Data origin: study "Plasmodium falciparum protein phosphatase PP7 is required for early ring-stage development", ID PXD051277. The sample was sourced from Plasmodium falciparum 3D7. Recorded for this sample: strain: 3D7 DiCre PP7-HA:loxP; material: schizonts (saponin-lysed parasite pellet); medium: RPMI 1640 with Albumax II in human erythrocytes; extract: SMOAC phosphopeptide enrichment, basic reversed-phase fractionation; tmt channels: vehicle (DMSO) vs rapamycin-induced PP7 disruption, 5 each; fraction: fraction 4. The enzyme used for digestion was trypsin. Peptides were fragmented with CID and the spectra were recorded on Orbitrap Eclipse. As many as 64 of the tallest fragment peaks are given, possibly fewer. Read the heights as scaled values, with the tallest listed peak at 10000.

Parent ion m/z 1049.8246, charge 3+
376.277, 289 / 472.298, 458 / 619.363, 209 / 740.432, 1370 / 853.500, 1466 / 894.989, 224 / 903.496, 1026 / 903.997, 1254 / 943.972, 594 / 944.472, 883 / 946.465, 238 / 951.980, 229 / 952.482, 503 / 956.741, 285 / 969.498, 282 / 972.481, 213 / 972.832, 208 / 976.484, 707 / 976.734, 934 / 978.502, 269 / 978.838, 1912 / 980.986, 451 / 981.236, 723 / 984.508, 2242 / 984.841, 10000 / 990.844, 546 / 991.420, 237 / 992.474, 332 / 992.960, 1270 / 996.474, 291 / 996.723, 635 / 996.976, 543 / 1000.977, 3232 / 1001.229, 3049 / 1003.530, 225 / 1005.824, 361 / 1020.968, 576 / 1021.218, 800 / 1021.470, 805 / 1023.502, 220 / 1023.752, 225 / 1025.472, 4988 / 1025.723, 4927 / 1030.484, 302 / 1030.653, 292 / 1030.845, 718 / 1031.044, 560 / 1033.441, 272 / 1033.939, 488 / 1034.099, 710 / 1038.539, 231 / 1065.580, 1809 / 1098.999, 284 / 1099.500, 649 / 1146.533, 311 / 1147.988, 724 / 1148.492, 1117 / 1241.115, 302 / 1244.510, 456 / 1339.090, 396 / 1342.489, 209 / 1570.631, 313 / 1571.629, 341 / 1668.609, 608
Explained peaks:
376.277 → y1+ +K[TMT6plex]
619.363 → y3+ +NE
1342.489 → y8+
1668.609 → y11+ +PND
1147.988 → y15++
472.298 → b2+ +[TMT6plex]-EL
853.500 → b6+
1065.580 → b8+ +PD
740.432 → b10++ +GK[TMT6plex]
903.496 → b13++ +PND
946.465 → y6-H3PO4+
1244.510 → y8-H3PO4+
1570.631 → y11-H3PO4+
992.960 → y13-H3PO4++
1033.441 → y13-NH3++
1098.999 → y15-H3PO4++
894.989 → b13-NH3++
1003.530 → b15-H3PO4++
903.997 → b13++ isotope
1033.939 → y13-NH3++ isotope
1099.500 → y15-H3PO4++ isotope
1148.492 → y15++ isotope
1571.629 → y11-H3PO4+ isotope
Potential peptides:
1. [TMT6plex]-ELPNGIPDGK[TMT6plex]PNDMS[Phospho]S[Phospho]EENEK[TMT6plex]	probable, 90%
PTMs: a TMT 6/10/11-plex tag on the N-terminus, a TMT 6/10/11-plex tag on K10, phosphorylation on S15, phosphorylation on S16 and a TMT 6/10/11-plex tag on K21
Precursor error: +1.0 ppm
Share of listed intensity explained: 25%
Bonds covered: 7 of 20
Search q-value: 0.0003
From protein: Uncharacterized protein (PF3D7_0825000, C0H4X7)
Position in protein: 1072-1092
Taxon: Plasmodium falciparum
Precursor neutral mass: 3146.452 Da
Stretches of unproven order: E1-L2, P3-I6, P7-D8, G9-K10, P11-D13, M14-E18, N19-E20